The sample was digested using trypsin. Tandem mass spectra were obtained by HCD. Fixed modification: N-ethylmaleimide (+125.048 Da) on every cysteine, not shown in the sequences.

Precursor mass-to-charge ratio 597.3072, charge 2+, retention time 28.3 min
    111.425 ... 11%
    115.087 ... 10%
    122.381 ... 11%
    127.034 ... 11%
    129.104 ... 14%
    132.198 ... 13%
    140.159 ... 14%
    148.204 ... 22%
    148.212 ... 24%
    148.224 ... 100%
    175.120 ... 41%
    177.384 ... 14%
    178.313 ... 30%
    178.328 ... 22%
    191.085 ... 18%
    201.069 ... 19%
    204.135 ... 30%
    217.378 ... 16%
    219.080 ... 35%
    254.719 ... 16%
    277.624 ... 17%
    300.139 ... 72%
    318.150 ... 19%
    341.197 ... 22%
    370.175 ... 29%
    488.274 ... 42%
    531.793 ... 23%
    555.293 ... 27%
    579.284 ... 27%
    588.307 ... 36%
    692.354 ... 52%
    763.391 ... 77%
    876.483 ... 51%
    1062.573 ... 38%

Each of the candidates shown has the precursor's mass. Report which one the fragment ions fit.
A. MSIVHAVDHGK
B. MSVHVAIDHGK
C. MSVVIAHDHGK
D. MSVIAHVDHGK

Answer: D (MSVIAHVDHGK). Per candidate, the matched b and y ions number 8 for A, 8 for B, 8 for C and 11 for D.

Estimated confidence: very high
Ion assignments:
y(1)-H2O	129.10
a(2)	191.09
b(2)-H2O	201.07
y(2)	204.14
b(2)	219.08
b(3)-H2O	300.14
b(3)	318.15
y(3)	341.20
y(9)++	488.27
y(10)++	531.79
y(5)	555.29
p-H2O++	588.31
y(6)	692.35
y(7)	763.39
y(8)	876.48
y(10)	1062.57